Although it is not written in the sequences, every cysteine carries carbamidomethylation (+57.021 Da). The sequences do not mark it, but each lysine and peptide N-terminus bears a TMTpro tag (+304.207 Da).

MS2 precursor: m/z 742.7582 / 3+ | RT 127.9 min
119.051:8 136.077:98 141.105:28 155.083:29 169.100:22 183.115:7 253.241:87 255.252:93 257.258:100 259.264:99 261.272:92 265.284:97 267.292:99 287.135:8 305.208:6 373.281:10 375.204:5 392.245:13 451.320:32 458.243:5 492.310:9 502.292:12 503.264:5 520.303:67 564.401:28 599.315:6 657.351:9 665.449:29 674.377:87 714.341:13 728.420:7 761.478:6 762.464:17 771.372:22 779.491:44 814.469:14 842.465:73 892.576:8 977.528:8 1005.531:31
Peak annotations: 451.320 y1 +K | 564.401 y2 +L | 665.449 y3 +T | 779.491 y4 +N | 892.576 y5 +L | 728.420 y10++ | 392.245 b1 +S | 520.303 b2 +Q | 674.377 b4 +PG | 842.465 b6 +PA | 1005.531 b7 +Y | 761.478 y4-H2O | 762.464 y4-NH3 | 502.292 b2-H2O | 657.351 b4-NH3 | 492.310 a2 | 814.469 a6 | 977.528 a7 | 599.315 PGPAYL internal | 136.077 imm Y
Call: SQPGPAYLDTLNTLK
Estimated probability: 99%
PTMs: only the fixed ones; Elemental formula: C88[13C]14H166N20[15N]4O30; Precursor mass error: -1.1 ppm; Cleavages seen: 11 of 14; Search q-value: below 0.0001; Order not fixed by the main ion series: P3-G4, L8-T10

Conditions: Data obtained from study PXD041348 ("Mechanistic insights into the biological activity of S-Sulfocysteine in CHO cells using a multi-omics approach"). Species of origin: Cricetulus griseus. The protein sample was treated with trypsin for digestion. Spectra from timsTOF Pro.